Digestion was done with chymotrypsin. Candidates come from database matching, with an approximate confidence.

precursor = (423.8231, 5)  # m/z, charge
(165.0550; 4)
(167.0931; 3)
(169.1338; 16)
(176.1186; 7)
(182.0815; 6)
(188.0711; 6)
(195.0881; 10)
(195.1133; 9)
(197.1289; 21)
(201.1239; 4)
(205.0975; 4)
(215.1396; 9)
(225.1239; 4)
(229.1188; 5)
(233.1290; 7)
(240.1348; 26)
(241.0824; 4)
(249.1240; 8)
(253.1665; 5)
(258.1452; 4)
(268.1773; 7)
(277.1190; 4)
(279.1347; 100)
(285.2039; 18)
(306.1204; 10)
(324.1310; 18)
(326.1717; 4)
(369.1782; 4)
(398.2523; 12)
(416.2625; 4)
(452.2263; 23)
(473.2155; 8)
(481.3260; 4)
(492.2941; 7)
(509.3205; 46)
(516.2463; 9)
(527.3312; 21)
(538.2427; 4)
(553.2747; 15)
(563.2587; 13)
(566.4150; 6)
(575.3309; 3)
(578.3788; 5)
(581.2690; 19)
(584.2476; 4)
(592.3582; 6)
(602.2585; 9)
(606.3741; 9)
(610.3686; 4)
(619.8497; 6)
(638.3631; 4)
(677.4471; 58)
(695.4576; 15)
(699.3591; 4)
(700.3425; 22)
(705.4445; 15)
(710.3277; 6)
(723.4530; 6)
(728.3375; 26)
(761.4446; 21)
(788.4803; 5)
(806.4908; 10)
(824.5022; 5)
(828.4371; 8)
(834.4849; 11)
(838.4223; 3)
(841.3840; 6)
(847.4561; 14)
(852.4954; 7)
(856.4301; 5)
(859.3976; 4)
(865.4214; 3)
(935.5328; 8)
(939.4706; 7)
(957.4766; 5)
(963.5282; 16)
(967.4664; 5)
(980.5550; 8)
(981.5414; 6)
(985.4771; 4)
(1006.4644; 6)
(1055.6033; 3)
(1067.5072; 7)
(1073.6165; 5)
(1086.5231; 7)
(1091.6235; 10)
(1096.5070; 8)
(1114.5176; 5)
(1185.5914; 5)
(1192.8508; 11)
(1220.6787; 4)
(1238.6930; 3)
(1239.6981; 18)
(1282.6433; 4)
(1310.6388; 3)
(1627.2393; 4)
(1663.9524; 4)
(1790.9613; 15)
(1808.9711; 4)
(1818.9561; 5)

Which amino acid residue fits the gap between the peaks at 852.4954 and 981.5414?
The spacing of 129.0460 matches glutamate (E), whose residue mass is 129.0426.

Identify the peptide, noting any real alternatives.
ELRKPVEEKFEKEGHPY (prob. 99%)

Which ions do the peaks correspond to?
182.0815 y1 | 279.1347 y2 | 473.2155 y4 | 602.2585 y5 | 859.3976 y7 | 1006.4644 y8 | 527.3312 b4 | 723.4530 b6 | 852.4954 b7 | 981.5414 b8 | 584.2476 y5-H2O | 841.3840 y7-H2O | 225.1239 b2-H2O | 509.3205 b4-H2O | 606.3741 b5-H2O | 705.4445 b6-H2O | 834.4849 b7-H2O | 963.5282 b8-H2O | 1091.6235 b9-H2O | 1238.6930 b10-H2O | 619.8497 b10-H2O^2 | 1818.9561 b15-H2O | 215.1396 a2 | 695.4576 a6 | 824.5022 a7 | 306.1204 int(EGH-H2O) | 324.1310 int(EGH) | 326.1717 int(PVE) | 452.2263 int(KEGH) | 481.3260 int(RKPV)

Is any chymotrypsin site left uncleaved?
2, after L2 and F10.

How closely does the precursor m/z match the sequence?
The calculated m/z comes out at 423.8232, for an error of -0.3 ppm.

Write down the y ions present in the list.
y1, y2, y4, y5, y7 and y8.

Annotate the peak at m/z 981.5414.
What appears at m/z 981.5414 is b8, namely the first 8 residues (ELRKPVEE), charge 1+.